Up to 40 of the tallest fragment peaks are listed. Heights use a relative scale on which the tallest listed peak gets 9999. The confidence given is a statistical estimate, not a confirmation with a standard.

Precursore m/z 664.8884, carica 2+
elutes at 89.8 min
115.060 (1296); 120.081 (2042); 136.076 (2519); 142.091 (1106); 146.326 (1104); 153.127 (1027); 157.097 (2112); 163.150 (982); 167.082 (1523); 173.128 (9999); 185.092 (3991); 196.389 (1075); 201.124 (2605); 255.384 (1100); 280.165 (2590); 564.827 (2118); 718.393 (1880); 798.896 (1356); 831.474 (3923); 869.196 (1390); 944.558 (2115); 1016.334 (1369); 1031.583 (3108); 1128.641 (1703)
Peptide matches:
1. SIPSILELESLK (90%)
PTMs: none | Calculated mass: 1327.7599 Da | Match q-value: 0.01 | Species: Physcomitrium patens
Fragment annotation:
* 157.10 = internal PS-CO
* 167.08 = internal PS-H2O
* 173.13 = a2
* 185.09 = internal PS
* 201.12 = b2
* 280.17 = b3-H2O
* 564.83 = y10^2+
* 718.39 = y6
* 831.47 = y7
* 944.56 = y8
* 1031.58 = y9
* 1128.64 = y10

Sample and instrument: Organisms in this study: Physcomitrium patens and Arabidopsis thaliana. Proteolysis: trypsin. For these measurements the instrument was Q Exactive.